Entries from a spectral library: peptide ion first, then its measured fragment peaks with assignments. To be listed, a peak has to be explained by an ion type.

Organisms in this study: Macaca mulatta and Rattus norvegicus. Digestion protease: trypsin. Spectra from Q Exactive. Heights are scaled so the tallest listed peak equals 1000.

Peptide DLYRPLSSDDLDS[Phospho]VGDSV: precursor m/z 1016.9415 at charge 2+
187.106:166 (y2-H2O)
201.122:458 (a2)
205.117:337 (y2)
229.117:142 (b2)
359.153:215 (y4-H2O)
548.276:658 (b4)
758.409:197 (b6)
808.377:137 (b15-H3PO4++)
1047.501:185 (b9)
1162.530:1000 (b10)
1275.627:611 (b11)
1390.650:190 (b12)
1459.654:440 (b13-H3PO4)
1558.728:671 (b14-H3PO4)
Posterior probability: 99%